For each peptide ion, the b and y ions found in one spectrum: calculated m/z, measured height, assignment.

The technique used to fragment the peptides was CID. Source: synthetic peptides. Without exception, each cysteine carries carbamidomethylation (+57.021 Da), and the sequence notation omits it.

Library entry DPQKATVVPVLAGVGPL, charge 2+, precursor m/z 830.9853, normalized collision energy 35
286.176   7 [y3]
341.146   2 [b3]
385.245   2 [y4]
420.235   1 [b8(2+)]
442.266   7 [y5]
469.241   3 [b4]
513.303   8 [y6]
518.295   1 [b10(2+)]
540.278   4 [b5]
610.356   6 [b12(2+)]
626.387   9 [y7]
638.867   4 [b13(2+)]
641.325   5 [b6]
688.401   4 [b14(2+)]
716.912   6 [b15(2+)]
725.456   4 [y8]
740.394   71 [b7]
765.438   14 [b16(2+)]
773.472   14 [y16(2+)]
822.508   100 [y9]
839.462   36 [b8]
921.577   83 [y10]
936.515   2 [b9]
1020.645   4 [y11]
1035.583   9 [b10]
1121.693   4 [y12]
1148.667   11 [b11]
1192.730   2 [y13]
1219.704   14 [b12]
1276.726   3 [b13]
1320.825   1 [y14]
1375.794   15 [b14]
1432.816   11 [b15]
1448.884   1 [y15]
1529.869   1 [b16]

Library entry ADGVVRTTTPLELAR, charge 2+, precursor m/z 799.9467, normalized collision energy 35
244.093   1 [b3]
246.156   1 [y2]
343.161   1 [b4]
350.193   1 [b7(2+)]
359.240   3 [y3]
400.237   1 [y7(2+)]
442.230   1 [b5]
450.761   1 [y8(2+)]
451.241   1 [b9(2+)]
488.283   1 [y4]
499.767   1 [b10(2+)]
501.285   1 [y9(2+)]
556.309   1 [b11(2+)]
579.336   1 [y10(2+)]
598.331   1 [b6]
601.367   1 [y5]
620.830   1 [b12(2+)]
628.870   1 [y11(2+)]
677.372   1 [b13(2+)]
678.404   1 [y12(2+)]
698.420   5 [y6]
699.378   2 [b7]
706.915   100 [y13(2+)]
764.428   1 [y14(2+)]
800.426   1 [b8]
900.515   2 [y8]
901.474   3 [b9]
998.527   1 [b10]
1001.563   5 [y9]
1111.611   1 [b11]
1157.664   1 [y10]
1240.653   5 [b12]
1256.732   1 [y11]
1353.737   1 [b13]
1355.801   1 [y12]
1412.822   1 [y13]
1424.774   2 [b14]

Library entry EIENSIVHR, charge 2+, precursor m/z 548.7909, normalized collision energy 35
175.119   33 [y1]
243.134   12 [b2]
262.669   1 [y4(2+)]
306.185   1 [y5(2+)]
312.178   57 [y2]
363.206   18 [y6(2+)]
372.177   5 [b3]
411.246   79 [y3]
427.728   53 [y7(2+)]
484.270   43 [y8(2+)]
486.219   11 [b4]
524.330   100 [y4]
573.251   11 [b5]
611.362   33 [y5]
686.336   3 [b6]
725.405   46 [y6]
785.404   4 [b7]
854.448   48 [y7]
922.463   35 [b8]
967.532   13 [y8]

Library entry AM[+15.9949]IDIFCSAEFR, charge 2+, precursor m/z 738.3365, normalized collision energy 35
219.080   5 [b2]
322.187   13 [y2]
332.164   8 [b3]
385.169   1 [y6(2+)]
447.191   23 [b4]
451.230   15 [y3]
515.245   2 [y8(2+)]
522.267   9 [y4]
560.275   32 [b5]
609.299   23 [y5]
629.300   7 [y10(2+)]
702.818   2 [y11(2+)]
707.343   22 [b6]
769.330   43 [y6]
867.374   13 [b7]
916.398   100 [y7]
954.406   5 [b8]
1025.443   11 [b9]
1029.482   19 [y8]
1144.509   39 [y9]
1154.486   13 [b10]
1257.593   33 [y10]
1301.554   6 [b11]

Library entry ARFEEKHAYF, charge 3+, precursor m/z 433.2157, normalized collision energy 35
166.086   14 [y1]
188.111   1 [b3(2+)]
228.146   1 [b2]
252.632   1 [b4(2+)]
317.153   1 [b5(2+)]
329.150   4 [y2]
333.174   5 [y5(2+)]
375.214   2 [b3]
381.201   1 [b6(2+)]
397.695   4 [y6(2+)]
400.187   1 [y3]
449.730   2 [b7(2+)]
462.217   1 [y7(2+)]
485.249   17 [b8(2+)]
504.257   6 [b4]
535.751   1 [y8(2+)]
537.246   1 [y4]
566.780   100 [b9(2+)]
613.801   1 [y9(2+)]
633.299   5 [b5]
665.341   1 [y5]
761.394   1 [b6]
794.383   1 [y6]
898.453   1 [b7]
923.426   1 [y7]

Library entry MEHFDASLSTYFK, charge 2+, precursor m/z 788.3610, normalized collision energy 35
261.090   1 [b2]
294.181   3 [y2]
366.145   1 [b6(2+)]
398.149   11 [b3]
409.661   1 [b7(2+)]
423.224   1 [y7(2+)]
457.245   3 [y3]
466.203   1 [b8(2+)]
509.719   1 [b9(2+)]
516.256   1 [y9(2+)]
545.218   6 [b4]
558.292   4 [y4]
560.242   1 [b10(2+)]
641.774   1 [b11(2+)]
645.324   8 [y5]
658.320   100 [y11(2+)]
660.245   10 [b5]
715.308   1 [b12(2+)]
722.841   5 [y12(2+)]
731.282   7 [b6]
758.408   5 [y6]
818.314   3 [b7]
845.440   12 [y7]
916.477   14 [y8]
931.398   3 [b8]
1018.430   3 [b9]
1031.504   33 [y9]
1119.478   1 [b10]
1178.573   31 [y10]
1282.541   2 [b11]
1315.632   3 [y11]
1429.609   3 [b12]
1444.674   1 [y12]

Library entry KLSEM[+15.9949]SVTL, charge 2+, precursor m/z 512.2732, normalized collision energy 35
233.150   54 [y2]
242.186   2 [b2]
329.218   2 [b3]
332.218   1 [y3]
396.202   3 [b7(2+)]
419.250   3 [y4]
446.726   51 [b8(2+)]
458.261   3 [b4]
566.285   2 [y5]
605.296   6 [b5]
692.328   3 [b6]
695.328   2 [y6]
782.360   3 [y7]
791.397   100 [b7]
892.444   46 [b8]
895.444   1 [y8]

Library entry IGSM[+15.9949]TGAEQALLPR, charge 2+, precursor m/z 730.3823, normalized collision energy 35
258.145   1 [b3]
272.172   100 [y2]
385.256   93 [y3]
405.180   4 [b4]
413.743   1 [y7(2+)]
449.261   1 [y8(2+)]
498.340   28 [y4]
506.228   3 [b5]
528.296   2 [y10(2+)]
563.249   2 [b6]
569.377   24 [y5]
601.814   5 [y11(2+)]
634.286   5 [b7]
645.330   10 [y12(2+)]
673.840   4 [y13(2+)]
697.436   28 [y6]
763.329   5 [b8]
826.478   31 [y7]
891.388   7 [b9]
897.515   17 [y8]
954.537   43 [y9]
962.425   15 [b10]
1055.584   29 [y10]
1075.509   65 [b11]
1188.593   91 [b12]
1202.620   2 [y11]
1285.646   2 [b13]
1289.652   1 [y12]
1346.673   1 [y13]

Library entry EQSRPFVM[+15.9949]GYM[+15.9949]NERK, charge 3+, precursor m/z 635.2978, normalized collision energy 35
251.124   2 [b4(2+)]
258.108   7 [b2]
273.653   2 [y4(2+)]
299.651   1 [b5(2+)]
303.214   29 [y2]
345.140   7 [b3]
347.171   6 [y5(2+)]
373.185   2 [b6(2+)]
422.719   15 [b7(2+)]
428.703   10 [y6(2+)]
432.257   13 [y3]
457.213   38 [y7(2+)]
496.237   16 [b8(2+)]
501.242   21 [b4]
524.748   15 [b9(2+)]
530.731   38 [y8(2+)]
546.299   33 [y4]
580.265   46 [y9(2+)]
598.294   27 [b5]
606.279   42 [b10(2+)]
693.335   46 [y5]
702.326   25 [y11(2+)]
736.818   12 [b12(2+)]
745.363   27 [b6]
780.377   27 [y12(2+)]
801.340   22 [b13(2+)]
823.893   100 [y13(2+)]
844.431   33 [b7]
856.398   17 [y6]
879.390   51 [b14(2+)]
913.420   53 [y7]
991.467   11 [b8]
1048.488   6 [b9]
1060.455   27 [y8]
1159.523   1 [y9]
1211.551   3 [b10]

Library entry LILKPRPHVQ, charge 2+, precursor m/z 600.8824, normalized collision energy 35
227.175   10 [b2]
246.145   2 [y2]
340.259   5 [b3]
361.258   1 [b6(2+)]
367.209   1 [y6(2+)]
383.204   1 [y3]
409.784   1 [b7(2+)]
431.256   10 [y7(2+)]
468.354   2 [b4]
478.314   2 [b8(2+)]
480.257   4 [y4]
487.798   28 [y8(2+)]
527.848   19 [b9(2+)]
544.340   4 [y9(2+)]
565.407   2 [b5]
636.358   2 [y5]
721.508   4 [b6]
733.410   100 [y6]
818.561   1 [b7]
861.505   13 [y7]
955.620   4 [b8]
974.589   13 [y8]
1054.688   3 [b9]
1087.673   1 [y9]

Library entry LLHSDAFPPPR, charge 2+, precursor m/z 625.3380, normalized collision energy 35
175.119   1 [y1]
227.175   2 [b2]
272.172   2 [y2]
307.176   1 [y5(2+)]
319.169   1 [b6(2+)]
364.234   14 [b3]
369.224   9 [y3]
400.208   4 [y7(2+)]
441.229   2 [b8(2+)]
443.725   2 [y8(2+)]
451.266   6 [b4]
466.277   59 [y4]
512.254   100 [y9(2+)]
538.282   1 [b10(2+)]
566.293   10 [b5]
568.796   21 [y10(2+)]
613.346   23 [y5]
637.330   6 [b6]
684.383   14 [y6]
784.399   42 [b7]
799.410   11 [y7]
881.452   6 [b8]
886.442   27 [y8]
978.504   2 [b9]
1023.501   6 [y9]
1075.557   3 [b10]
1136.585   1 [y10]

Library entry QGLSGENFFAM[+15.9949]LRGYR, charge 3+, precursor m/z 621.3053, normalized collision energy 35
175.119   1 [y1]
186.087   1 [b2]
276.156   2 [y4(2+)]
299.171   5 [b3]
332.698   2 [y5(2+)]
338.182   1 [y2]
386.203   2 [b4]
395.204   2 [y3]
406.216   6 [y6(2+)]
441.734   14 [y7(2+)]
443.225   3 [b5]
515.269   25 [y8(2+)]
551.305   1 [y4]
588.803   21 [y9(2+)]
645.824   47 [y10(2+)]
664.389   4 [y5]
686.310   1 [b7]
710.346   27 [y11(2+)]
734.356   2 [b13(2+)]
738.856   100 [y12(2+)]
782.372   82 [y13(2+)]
811.424   3 [y6]
833.379   2 [b8]
838.914   30 [y14(2+)]
844.398   6 [b15(2+)]
867.425   7 [y15(2+)]
882.461   3 [y7]
980.447   1 [b9]
1029.530   1 [y8]
1051.484   1 [b10]
1290.641   1 [y10]
1467.705   1 [b13]

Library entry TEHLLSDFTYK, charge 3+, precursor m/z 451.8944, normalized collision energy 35
147.113   4 [y1]
184.582   1 [b3(2+)]
206.116   1 [y3(2+)]
231.098   5 [b2]
241.124   2 [b4(2+)]
279.650   28 [y4(2+)]
297.666   38 [b5(2+)]
310.176   15 [y2]
337.163   12 [y5(2+)]
341.182   12 [b6(2+)]
368.156   15 [b3]
380.679   37 [y6(2+)]
398.695   50 [b7(2+)]
411.224   64 [y3]
437.221   13 [y7(2+)]
472.230   11 [b8(2+)]
481.241   37 [b4]
522.753   5 [b9(2+)]
558.292   71 [y4]
562.293   13 [y9(2+)]
594.325   35 [b5]
604.285   3 [b10(2+)]
626.814   13 [y10(2+)]
673.319   46 [y5]
681.357   12 [b6]
760.351   100 [y6]
796.384   18 [b7]
873.435   4 [y7]
943.452   1 [b8]
986.519   1 [y8]
1044.500   1 [b9]

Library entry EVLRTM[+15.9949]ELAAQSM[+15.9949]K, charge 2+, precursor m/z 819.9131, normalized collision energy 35
294.148   8 [y2]
381.180   24 [y3]
494.760   2 [b8(2+)]
498.303   17 [b4]
509.239   15 [y4]
530.279   12 [b9(2+)]
565.797   8 [b10(2+)]
571.265   4 [y10(2+)]
580.276   29 [y5]
599.351   5 [b5]
629.827   3 [b11(2+)]
649.316   6 [y11(2+)]
651.313   27 [y6]
673.343   25 [b12(2+)]
705.858   18 [y12(2+)]
746.387   18 [b6]
746.860   100 [b13(2+)]
764.397   28 [y7]
875.429   28 [b7]
893.440   5 [y8]
988.513   41 [b8]
1040.475   4 [y9]
1059.550   66 [b9]
1130.587   58 [b10]
1141.523   8 [y10]
1258.646   65 [b11]
1297.624   1 [y11]
1345.678   26 [b12]
1410.708   2 [y12]
1492.713   11 [b13]